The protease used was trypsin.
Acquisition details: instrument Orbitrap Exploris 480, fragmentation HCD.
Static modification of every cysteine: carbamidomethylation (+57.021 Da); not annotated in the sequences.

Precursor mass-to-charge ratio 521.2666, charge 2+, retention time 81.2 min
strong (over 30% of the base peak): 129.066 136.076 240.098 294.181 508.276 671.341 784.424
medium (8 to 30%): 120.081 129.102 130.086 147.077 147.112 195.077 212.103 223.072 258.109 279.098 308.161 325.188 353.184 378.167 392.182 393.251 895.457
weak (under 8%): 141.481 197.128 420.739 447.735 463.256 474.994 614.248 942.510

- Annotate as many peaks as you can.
  F immonium = 120.081; y1-H2O = 129.102; y1-NH3 = 130.086; Y immonium = 136.076; y1 = 147.112; b2-H2O = 240.098; b2 = 258.109; YD internal = 279.098; y2 = 294.181; b3-H2O = 353.184; YDV internal = 378.167; IYD internal = 392.182; y3 = 393.251; y7-H2O^2 = 447.735; y4 = 508.276; y5 = 671.341; y6 = 784.424; y7-NH3 = 895.457

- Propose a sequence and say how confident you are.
  EQIYDVFK, probability 99%

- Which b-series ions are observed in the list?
  b2.

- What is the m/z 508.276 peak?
  The annotation at m/z 508.276 is y4, which stands for the last 4 residues (DVFK), charge 1+.

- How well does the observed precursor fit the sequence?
  Calculation gives m/z 521.2662, hence an error of +0.8 ppm.

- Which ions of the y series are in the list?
  y1, y2, y3, y4, y5 and y6.